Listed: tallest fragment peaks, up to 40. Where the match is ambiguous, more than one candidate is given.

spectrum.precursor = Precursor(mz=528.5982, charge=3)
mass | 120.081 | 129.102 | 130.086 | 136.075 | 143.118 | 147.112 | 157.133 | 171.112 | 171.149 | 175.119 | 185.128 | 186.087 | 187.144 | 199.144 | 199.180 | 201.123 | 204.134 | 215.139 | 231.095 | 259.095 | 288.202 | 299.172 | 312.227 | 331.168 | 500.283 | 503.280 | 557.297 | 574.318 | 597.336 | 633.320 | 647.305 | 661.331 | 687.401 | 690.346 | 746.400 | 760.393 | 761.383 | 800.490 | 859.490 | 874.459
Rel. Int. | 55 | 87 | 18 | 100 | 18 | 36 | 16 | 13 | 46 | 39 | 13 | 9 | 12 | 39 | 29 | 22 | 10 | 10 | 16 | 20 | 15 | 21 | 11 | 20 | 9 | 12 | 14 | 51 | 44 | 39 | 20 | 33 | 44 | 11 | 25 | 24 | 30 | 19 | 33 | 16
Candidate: KLEM(ox)ELYPM(ox)EIR [good, 90%]
Formula: C69H114N16O22S2; Calculated mass: 1582.7735 Da; Neutral mass: 1582.773 Da
Fragment annotation: 175.119 = y1, 288.202 = y2, 661.331 = y5, 331.168 = y5++, 647.305 = b5, 760.393 = b6, 500.283 = y4-CH4SO, 597.336 = y5-CH4SO, 299.172 = y5-CH4SO++, 136.075 = imm Y

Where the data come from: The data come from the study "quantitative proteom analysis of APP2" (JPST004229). Species sampled: Arabidopsis thaliana. The proteins were cleaved with trypsin. How were the spectra acquired? On Orbitrap Exploris 480, using HCD.